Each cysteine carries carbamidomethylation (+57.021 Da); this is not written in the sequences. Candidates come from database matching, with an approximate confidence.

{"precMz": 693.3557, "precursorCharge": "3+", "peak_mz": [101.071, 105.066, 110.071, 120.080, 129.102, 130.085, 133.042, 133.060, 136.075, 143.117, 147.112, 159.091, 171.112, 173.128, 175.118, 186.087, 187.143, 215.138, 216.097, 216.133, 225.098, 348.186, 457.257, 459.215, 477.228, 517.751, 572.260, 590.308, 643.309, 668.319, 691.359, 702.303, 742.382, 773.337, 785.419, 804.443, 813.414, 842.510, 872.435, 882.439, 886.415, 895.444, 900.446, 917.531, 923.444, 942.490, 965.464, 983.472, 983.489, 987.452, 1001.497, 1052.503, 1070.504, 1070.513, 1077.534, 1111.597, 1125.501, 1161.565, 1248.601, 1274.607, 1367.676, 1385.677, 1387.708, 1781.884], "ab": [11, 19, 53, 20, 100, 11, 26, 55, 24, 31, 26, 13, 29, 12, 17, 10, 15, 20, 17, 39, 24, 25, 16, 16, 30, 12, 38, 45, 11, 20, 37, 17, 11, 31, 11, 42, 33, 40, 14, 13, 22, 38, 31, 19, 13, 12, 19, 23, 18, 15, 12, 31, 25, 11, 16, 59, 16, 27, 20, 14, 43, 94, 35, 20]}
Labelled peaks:
mz,ion
133.060,y1
590.308,y5
804.443,y7
572.260,b12-H2O^2
691.359,y6
1387.708,b14
813.414,b9
143.117,a2
900.446,b10
477.228,y4
171.112,b2
1161.565,y10-NH3
133.042,imm C(cam)
348.186,y3
1248.601,y11-NH3
917.531,y8
983.489,b11-H2O
216.097,int GSA
459.215,y4-H2O
1274.607,b13
882.439,b10-H2O
1001.497,b11
785.419,a9
742.382,b8
Peptide candidates:
- AVNNKGSAASTCILTIESKN (confidence 99%)
Mods: only the fixed ones | Chemical formula: C85H148N26O32S | Mass error: -1.0 ppm | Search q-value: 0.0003 | Protein match: Nexilin (NEXN, Q0ZGT2) | Location: 656-675 | Protein's organism: Homo sapiens | Precursor neutral mass: 2077.045 Da | Residues whose order the peaks leave open: A1-V2, N3-A8, S18-K19

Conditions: Organism: Homo sapiens. The study asks how nuclear hormone-sensitive lipase (HSL) controls adipocyte function, including which nuclear proteins HSL interacts with. Proteomics was used to identify HSL protein-protein interaction partners in adipocytes. The enzyme used for digestion was trypsin. Instrument | Q Exactive. Note that fragments of known charge are reported as if singly charged.